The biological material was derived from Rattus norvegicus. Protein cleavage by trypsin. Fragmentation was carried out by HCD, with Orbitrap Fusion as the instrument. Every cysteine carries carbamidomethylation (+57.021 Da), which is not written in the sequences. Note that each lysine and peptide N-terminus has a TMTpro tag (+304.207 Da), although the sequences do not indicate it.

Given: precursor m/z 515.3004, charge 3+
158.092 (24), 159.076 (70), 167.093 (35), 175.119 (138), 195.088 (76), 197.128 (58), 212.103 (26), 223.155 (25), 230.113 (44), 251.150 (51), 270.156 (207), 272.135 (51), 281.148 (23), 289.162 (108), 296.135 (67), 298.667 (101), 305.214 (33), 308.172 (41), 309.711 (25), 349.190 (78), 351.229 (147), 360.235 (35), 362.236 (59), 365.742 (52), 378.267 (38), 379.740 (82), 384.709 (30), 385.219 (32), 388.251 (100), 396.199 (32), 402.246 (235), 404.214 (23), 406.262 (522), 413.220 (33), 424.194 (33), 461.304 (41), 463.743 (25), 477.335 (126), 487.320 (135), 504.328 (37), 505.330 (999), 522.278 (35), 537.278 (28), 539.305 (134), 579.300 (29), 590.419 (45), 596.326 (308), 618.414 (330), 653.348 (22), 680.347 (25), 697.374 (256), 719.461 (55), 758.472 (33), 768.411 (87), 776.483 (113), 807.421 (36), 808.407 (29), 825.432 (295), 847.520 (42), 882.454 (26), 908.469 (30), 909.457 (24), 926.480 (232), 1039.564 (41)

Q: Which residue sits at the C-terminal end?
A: Arginine, R.

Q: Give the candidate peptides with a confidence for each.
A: TVLTGATGHLNR - 99%

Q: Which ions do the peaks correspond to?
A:
505.330 b2
406.262 b1
618.414 b3
596.326 y5
825.432 y8
697.374 y6
402.246 y3
926.480 y9
270.156 y4^2
175.119 y1
487.320 b2-H2O
539.305 y4
477.335 a2
776.483 b5
289.162 y2
298.667 y5^2
768.411 y7
349.190 y6^2
195.088 internal GH
159.076 internal TG
296.135 internal TGH
719.461 b4
272.135 y2-NH3
251.150 internal HL
590.419 a3
230.113 internal TGA
847.520 b6
308.172 internal GHL
1039.564 y10
378.267 a1
807.421 y8-H2O
167.093 internal GH-CO
522.278 y4-NH3
305.214 whole tag
413.220 y8^2
758.472 b5-H2O
385.219 y3-NH3
908.469 y9-H2O
384.709 y7^2
808.407 y8-NH3
579.300 y5-NH3
212.103 internal TGA-H2O
223.155 internal HL-CO
463.743 y9^2
680.347 y6-NH3
158.092 y1-NH3
909.457 y9-NH3
404.214 y8-H2O^2

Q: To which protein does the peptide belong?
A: Complement C3 (C3, P01026), residues 75 to 86.

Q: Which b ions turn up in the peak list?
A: b1, b2, b3, b4, b5 and b6.